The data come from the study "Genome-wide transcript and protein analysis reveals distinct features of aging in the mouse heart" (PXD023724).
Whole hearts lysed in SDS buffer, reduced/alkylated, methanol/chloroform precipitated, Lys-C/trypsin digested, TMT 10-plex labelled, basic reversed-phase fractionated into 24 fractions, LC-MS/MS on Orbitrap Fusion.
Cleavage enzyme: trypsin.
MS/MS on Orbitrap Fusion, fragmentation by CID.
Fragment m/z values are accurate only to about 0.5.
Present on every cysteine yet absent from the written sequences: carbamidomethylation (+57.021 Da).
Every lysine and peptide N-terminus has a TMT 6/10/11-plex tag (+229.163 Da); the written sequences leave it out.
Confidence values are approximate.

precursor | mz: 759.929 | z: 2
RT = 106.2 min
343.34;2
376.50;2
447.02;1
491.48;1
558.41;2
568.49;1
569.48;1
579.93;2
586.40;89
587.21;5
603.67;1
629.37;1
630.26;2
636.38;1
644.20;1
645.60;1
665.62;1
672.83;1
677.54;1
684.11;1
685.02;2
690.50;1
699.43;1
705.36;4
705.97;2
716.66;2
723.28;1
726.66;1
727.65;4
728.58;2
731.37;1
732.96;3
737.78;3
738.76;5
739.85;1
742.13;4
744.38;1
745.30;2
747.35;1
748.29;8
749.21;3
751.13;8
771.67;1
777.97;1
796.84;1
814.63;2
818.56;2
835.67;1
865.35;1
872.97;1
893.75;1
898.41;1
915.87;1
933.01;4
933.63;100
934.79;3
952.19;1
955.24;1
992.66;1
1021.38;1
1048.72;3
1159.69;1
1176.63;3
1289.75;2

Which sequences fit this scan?
LQSFLDPNVTR (prob. 0.99)

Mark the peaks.
- b6, 933.63
- y5, 586.40
- prec-H2O++, 751.13
- y5 13C, 587.21
- b4, 705.36
- b6 13C, 934.79
- y9, 1048.72
- y10, 1176.63
- b1, 343.34

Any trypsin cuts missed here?
No missed cleavages.

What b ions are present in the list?
b1, b4 and b6.

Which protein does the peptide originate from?
Formin-like protein 3 (Fmnl3, Q6ZPF4), residues 86 to 96.